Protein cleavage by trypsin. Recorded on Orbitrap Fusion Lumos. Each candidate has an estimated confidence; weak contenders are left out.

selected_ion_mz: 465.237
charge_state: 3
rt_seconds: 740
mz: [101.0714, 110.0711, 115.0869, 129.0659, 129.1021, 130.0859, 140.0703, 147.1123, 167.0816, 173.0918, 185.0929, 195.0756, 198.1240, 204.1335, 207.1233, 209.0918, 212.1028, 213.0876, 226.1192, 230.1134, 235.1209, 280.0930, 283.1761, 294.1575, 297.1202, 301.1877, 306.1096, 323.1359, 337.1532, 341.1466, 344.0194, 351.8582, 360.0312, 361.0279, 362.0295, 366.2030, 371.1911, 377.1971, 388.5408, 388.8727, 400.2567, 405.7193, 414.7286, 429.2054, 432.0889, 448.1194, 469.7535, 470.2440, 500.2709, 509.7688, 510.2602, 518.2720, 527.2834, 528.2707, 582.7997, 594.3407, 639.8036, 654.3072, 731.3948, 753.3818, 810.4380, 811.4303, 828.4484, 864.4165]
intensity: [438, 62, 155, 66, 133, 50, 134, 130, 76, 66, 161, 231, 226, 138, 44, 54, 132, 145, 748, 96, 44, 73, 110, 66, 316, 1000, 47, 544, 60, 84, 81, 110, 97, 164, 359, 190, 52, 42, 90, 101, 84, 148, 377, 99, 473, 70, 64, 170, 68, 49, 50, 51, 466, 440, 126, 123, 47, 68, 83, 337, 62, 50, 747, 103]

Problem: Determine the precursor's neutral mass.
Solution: By the relation M = (m/z − 1.00728) × 3, M is 1392.689 Da.

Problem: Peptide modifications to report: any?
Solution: Yes, it carries cyclisation to pyroglutamate on the N-terminus.

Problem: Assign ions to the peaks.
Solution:
101.0714 → Q immonium
110.0711 → H immonium
129.1021 → y1-H2O
130.0859 → y1-NH3
147.1123 → y1
185.0929 → a2
195.0756 → b2-H2O
198.1240 → internal-QP-CO
204.1335 → y2
207.1233 → internal-PH-CO
212.1028 → internal-TQ-H2O
213.0876 → b2
226.1192 → internal-QP
230.1134 → internal-TQ
235.1209 → internal-PH
283.1761 → y3-H2O
294.1575 → internal-GHV
301.1877 → y3
323.1359 → b3-H2O
341.1466 → b3
351.8582 → y10+++
366.2030 → y7++
400.2567 → y4
414.7286 → y8++
429.2054 → b8++
470.2440 → y9-NH3++
527.2834 → y10++
528.2707 → internal-PHGHV
582.7997 → y11-NH3++
594.3407 → y6
731.3948 → y7
811.4303 → y8-NH3
828.4484 → y8

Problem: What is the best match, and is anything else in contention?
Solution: [Gln->pyro-Glu]-QTQPQPHGHVPGK [very high]